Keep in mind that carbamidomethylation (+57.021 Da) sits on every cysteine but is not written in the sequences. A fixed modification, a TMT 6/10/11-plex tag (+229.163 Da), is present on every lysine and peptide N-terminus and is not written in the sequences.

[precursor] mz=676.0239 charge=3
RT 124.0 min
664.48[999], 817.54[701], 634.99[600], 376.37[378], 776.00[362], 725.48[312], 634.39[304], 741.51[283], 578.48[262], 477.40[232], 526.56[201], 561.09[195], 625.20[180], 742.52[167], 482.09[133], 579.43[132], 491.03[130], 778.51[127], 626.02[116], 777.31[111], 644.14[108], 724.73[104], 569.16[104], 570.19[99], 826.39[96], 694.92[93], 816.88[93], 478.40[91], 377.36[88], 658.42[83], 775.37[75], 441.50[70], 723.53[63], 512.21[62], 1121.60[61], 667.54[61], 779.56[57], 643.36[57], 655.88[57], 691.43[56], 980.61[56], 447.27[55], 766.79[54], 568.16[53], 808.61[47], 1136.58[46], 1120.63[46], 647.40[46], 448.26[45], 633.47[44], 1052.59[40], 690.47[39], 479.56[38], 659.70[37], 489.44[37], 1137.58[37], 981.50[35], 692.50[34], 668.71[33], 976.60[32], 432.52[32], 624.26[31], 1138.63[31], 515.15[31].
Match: SYDANTVASFYTTK
ID confidence: very strong
Mods: only the fixed ones | Chemical formula: C86[13C]8H142N18[15N]2O29 | Error: +1.9 ppm | Intensity explained: 36% | Protein's organism: Homo sapiens | Precursor neutral mass: 2025.050 Da
Matched peaks: 376.37 [y1] | 477.40 [y2] | 578.48 [y3] | 741.51 [y4] | 980.61 [b7] | 491.03 [b7^2] | 526.56 [b8^2] | 643.36 [b10^2] | 826.39 [b13^2] | 723.53 [y4-H2O] | 482.09 [b7-H2O^2] | 1120.63 [b9-H2O] | 561.09 [b9-H2O^2] | 634.39 [b10-H2O^2] | 816.88 [b13-H2O^2] | 377.36 [y1 M+1] | 478.40 [y2 M+1] | 579.43 [y3 M+1] | 742.52 [y4 M+1] | 981.50 [b7 M+1]

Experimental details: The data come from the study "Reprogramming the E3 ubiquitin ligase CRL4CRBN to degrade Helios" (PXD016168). The sample is from Homo sapiens. Recorded for this sample: run type: fraction series; strain: Jurkat; material: cells; health: T-cell acute lymphoblastic leukemia cell line; time: 4 hours; tmt channels: vehicle (DMSO) x3, ALV1 1 µM, ALV2 1 µM; fraction: 19. Proteins were subjected to digestion with trypsin. Measured on Orbitrap Fusion Lumos (CID). MS2 resolution: low (0.5 m/z tolerance).